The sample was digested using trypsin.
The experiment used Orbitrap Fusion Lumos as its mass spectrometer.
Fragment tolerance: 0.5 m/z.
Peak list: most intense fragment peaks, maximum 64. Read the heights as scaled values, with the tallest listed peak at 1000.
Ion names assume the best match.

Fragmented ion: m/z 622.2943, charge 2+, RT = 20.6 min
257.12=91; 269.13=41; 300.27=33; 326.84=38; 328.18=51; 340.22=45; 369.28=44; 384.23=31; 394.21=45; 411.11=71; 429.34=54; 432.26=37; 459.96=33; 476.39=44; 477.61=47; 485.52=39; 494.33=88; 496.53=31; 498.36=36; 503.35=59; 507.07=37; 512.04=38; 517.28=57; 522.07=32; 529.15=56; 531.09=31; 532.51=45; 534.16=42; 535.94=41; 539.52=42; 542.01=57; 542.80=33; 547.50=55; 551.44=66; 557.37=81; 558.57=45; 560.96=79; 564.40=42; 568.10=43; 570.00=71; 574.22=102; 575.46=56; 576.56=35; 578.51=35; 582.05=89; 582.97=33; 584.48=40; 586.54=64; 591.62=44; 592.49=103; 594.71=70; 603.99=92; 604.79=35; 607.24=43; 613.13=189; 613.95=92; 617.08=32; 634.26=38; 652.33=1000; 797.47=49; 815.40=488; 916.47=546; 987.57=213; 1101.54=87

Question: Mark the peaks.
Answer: {"y_3 +GHR": 369.28, "y_4 +E": 498.36, "y_6 +PG": 652.33, "y_7 +Y": 815.40, "y_8 +T": 916.47, "y_9 +A": 987.57, "y_9^2": 494.33, "y_10 +N": 1101.54, "b_3 +AAN": 257.12, "b_4 +A": 328.18, "b_5 +T": 429.34, "b_6 +Y": 592.49, "y_6-18": 634.26, "y_7-18": 797.47, "b_6-18": 574.22, "a_4": 300.27, "parent-18^2": 613.13}

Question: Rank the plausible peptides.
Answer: AANATYPGEGHR
Match confidence: 99%

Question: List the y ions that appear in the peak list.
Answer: y3, y4, y6, y7, y8, y9 and y10.

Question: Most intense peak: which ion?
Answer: The ion y_6 gives the peak at m/z 652.33; it corresponds to the last 6 residues (PGEGHR), charge 1+.

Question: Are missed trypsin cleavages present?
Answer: Zero missed sites.